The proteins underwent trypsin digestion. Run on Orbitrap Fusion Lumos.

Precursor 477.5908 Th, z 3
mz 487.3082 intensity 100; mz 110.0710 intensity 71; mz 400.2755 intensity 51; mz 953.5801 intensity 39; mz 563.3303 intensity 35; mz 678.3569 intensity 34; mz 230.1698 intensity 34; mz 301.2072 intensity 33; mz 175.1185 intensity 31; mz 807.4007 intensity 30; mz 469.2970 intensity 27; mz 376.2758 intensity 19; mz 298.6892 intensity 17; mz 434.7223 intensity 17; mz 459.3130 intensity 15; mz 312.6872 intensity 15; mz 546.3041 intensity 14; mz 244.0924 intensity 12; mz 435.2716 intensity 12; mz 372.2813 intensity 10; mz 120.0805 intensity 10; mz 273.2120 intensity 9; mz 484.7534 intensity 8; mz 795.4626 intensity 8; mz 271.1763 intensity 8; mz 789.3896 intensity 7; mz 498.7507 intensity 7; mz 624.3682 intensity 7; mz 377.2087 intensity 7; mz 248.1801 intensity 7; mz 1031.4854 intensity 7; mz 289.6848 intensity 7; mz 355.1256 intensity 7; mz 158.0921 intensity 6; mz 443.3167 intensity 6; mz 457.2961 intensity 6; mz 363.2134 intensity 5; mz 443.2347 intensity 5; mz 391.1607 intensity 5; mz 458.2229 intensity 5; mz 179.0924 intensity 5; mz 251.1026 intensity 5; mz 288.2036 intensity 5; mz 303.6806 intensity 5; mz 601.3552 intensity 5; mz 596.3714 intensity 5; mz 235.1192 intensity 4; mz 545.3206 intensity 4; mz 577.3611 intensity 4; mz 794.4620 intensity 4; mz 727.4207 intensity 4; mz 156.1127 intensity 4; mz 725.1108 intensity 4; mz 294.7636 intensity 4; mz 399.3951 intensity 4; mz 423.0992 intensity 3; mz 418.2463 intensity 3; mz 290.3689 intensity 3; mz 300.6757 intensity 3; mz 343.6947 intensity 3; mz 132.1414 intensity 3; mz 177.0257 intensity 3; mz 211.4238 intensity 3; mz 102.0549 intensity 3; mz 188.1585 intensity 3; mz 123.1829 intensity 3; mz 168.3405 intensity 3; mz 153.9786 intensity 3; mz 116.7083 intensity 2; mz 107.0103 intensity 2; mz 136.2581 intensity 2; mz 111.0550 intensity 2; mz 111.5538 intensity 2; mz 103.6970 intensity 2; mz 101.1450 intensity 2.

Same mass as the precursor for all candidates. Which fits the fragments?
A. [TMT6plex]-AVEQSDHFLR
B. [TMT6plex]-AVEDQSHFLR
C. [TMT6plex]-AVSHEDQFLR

The peptide is [TMT6plex]-AVSHEDQFLR (C). How many b and y ions match? 7 for A, 7 for B and 15 for C.

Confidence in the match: 0.99
Explained peaks:
imm(E): 102.0549
imm(H): 110.0710
imm(F): 120.0805
y1-NH3: 158.0921
y1: 175.1185
cleaved tag: 230.1698
internal DQ: 244.0924
y2-NH3: 271.1763
a1: 273.2120
y2: 288.2036
b1: 301.2072
b4-H2O 2+: 303.6806
b4 2+: 312.6872
a2: 372.2813
b5 2+: 377.2087
internal DQF: 391.1607
b2: 400.2755
y3-NH3: 418.2463
b6 2+: 434.7223
y3: 435.2716
a3: 459.3130
b3-H2O: 469.2970
b3: 487.3082
b7 2+: 498.7507
y4-H2O: 545.3206
y4-NH3: 546.3041
y4: 563.3303
a4: 596.3714
b4: 624.3682
y5: 678.3569
y6-H2O: 789.3896
y6: 807.4007
y8: 1031.4854